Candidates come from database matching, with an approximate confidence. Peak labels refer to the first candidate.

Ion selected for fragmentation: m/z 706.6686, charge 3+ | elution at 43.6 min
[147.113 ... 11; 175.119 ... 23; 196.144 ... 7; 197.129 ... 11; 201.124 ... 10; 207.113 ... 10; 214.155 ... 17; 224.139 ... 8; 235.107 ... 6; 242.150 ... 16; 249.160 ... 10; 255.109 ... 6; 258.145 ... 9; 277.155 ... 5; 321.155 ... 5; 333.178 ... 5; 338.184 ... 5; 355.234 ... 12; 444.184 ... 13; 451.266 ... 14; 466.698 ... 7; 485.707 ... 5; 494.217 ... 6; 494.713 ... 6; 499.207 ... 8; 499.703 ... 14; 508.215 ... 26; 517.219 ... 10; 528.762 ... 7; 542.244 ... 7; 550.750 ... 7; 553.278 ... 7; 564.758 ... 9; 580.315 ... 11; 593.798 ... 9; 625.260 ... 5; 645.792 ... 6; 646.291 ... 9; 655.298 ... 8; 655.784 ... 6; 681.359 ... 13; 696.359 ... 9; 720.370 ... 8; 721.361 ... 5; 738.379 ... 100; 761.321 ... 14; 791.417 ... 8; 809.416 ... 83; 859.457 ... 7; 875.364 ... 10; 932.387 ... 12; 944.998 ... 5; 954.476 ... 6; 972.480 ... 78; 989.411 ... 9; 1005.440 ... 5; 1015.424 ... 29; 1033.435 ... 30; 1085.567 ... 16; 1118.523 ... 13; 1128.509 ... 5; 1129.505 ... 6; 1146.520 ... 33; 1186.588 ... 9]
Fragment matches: y1 = 175.119, y2 = 338.184, y3 = 451.266, y4 = 580.315, y5 = 681.359, y6 = 738.379, y7 = 809.416, y8 = 972.480, y9 = 1085.567, b4 = 444.184, b7 = 761.321, b8 = 875.364, b9 = 932.387, b9^2 = 466.698, b10 = 1033.435, b10^2 = 517.219, b11 = 1146.520, b12^2 = 655.298, y2-17 = 321.155, y6-18 = 720.370, y8-18 = 954.476, b10-18 = 1015.424, b10-18^2 = 508.215, b11-18 = 1128.509, b11-18^2 = 564.758, b12-18^2 = 646.291, a10 = 1005.440, a11 = 1118.523, int. YA-28 = 207.113, int. YA = 235.107, int. LY-28 = 249.160, int. LY = 277.155, b11-18 iso1 = 1129.505
Interpretation: N[Deamidated]GDRPGYNGTLYAGTEIYR
Confidence: high, 95%
Also possible: none in contention
Modifications: deamidation on N1 | Molecular formula: C92H136N26O32 | Theoretical neutral mass: 2116.9814 Da | Explained intensity: 71% | Bond coverage: 13 of 18 | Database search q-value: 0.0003 | Source protein: Leu/Ile/Val/Thr-binding protein putative signal peptide (FRAAL1482, Q0RQN5) | Residues: 174-192 | Observed mass: 2116.984 Da

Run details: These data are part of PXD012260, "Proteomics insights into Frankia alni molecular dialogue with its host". Origin (species): Frankia alni ACN14a. Conditions of this sample: strain: ACN14a. Protein digestion was performed with trypsin. Instrument: Q Exactive.